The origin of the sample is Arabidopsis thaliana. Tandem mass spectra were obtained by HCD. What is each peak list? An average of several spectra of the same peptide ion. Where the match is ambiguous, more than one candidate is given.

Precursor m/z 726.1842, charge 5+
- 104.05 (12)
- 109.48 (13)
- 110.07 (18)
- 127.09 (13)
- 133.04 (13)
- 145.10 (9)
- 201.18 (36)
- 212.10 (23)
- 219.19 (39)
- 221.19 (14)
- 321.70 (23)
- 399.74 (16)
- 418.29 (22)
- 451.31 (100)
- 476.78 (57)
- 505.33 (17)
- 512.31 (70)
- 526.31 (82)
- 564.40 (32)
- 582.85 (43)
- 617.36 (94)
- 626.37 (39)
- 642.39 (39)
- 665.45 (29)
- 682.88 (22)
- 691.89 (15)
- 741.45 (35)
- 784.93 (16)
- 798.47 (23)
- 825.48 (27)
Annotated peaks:
- 104.05: imm M
- 110.07: imm H
- 133.04: imm C(cam)
- 212.10: int(PN)
- 321.70: b3^2+
- 399.74: b5^2+
- 418.29: b1
- 451.31: y1
- 476.78: b7^2+
- 505.33: b2
- 526.31: b8^2+
- 564.40: y2
- 582.85: b9^2+
- 617.36: b10-18^2+
- 626.37: b10^2+
- 642.39: b3
- 665.45: y3
- 682.88: b11-18^2+
- 691.89: b11^2+
- 741.45: b4
- 784.93: b13^2+
- 798.47: b5
- 825.48: y4
Top candidate: (+304.21)-LSHVGPGVLSMAN(+0.98)AGPNTNGSQFFIC(+57.02)TIK(+304.21)
Reliability: tentative
Could also be: (+304.21)-LSHVGPGVLSMANAGPNTN(+0.98)GSQFFIC(+57.02)TIK(+304.21) [tentative]; (+304.21)-LSHVGPGVLSMANAGPN(+0.98)TNGSQFFIC(+57.02)TIK(+304.21) [doubtful]; (+304.21)-LSHVGPGVLSMANAGPNTNGSQ(+0.98)FFIC(+57.02)TIK(+304.21) [doubtful]
Positional isomers that this scan does not fully resolve.
From protein: Photosynthetic NDH subunit of lumenal location 5, chloroplastic (PNSL5, Q9ASS6); Location: 179-207